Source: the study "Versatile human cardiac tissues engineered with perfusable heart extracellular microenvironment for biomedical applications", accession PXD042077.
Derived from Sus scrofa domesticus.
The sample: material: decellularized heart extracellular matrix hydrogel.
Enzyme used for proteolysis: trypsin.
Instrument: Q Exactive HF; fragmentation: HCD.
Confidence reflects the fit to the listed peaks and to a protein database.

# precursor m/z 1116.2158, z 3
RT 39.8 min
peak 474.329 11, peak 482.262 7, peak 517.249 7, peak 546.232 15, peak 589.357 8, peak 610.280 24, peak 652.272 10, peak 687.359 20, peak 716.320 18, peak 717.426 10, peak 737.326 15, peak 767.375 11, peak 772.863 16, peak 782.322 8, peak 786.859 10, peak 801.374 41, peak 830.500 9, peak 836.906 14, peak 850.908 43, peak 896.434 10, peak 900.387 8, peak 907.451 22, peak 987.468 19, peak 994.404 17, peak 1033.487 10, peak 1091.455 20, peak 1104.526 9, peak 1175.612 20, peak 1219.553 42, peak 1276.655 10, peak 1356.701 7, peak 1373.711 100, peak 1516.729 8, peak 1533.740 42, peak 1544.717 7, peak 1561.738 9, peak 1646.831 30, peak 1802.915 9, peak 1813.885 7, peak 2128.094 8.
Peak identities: y_4 (474.329); y_5 +D (589.357); y_7 +LQ (830.500); y_10 +GC(cam)Q (1175.612); y_11 +T (1276.655); y_12 +P (1373.711); y_12²⁺ (687.359); y_13 +C(cam) (1533.740); y_13²⁺ (767.375); y_14 +L (1646.831); y_16 +GV (1802.915); y_19 +PDL (2128.094); b_9 (896.434); b_10 +H (1033.487); b_10²⁺ (517.249); b_11 +A (1104.526); b_12 +D (1219.553); b_12²⁺ (610.280); b_14²⁺ +PD (716.320); b_15 +L (1544.717); b_15²⁺ (772.863); b_16²⁺ +G (801.374); b_17²⁺ +V (850.908); b_18 +L (1813.885); b_18²⁺ (907.451); b_19²⁺ +C(cam) (987.468); a_15 (1516.729); int(PDLGV) (482.262)
Rank 1: KPPDAGGC(cam)LHADPDLGVLC(cam)PTGC(cam)QLQDTLLK, 99%
Elemental formula: C142H232N40O47S3; Precursor mass error: +3.0 ppm; Cleavages seen: 15 of 30; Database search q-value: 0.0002; Residues the ladder does not order: K1-L9, P13-D14, G22-Q24, L25-Q26, T28-K31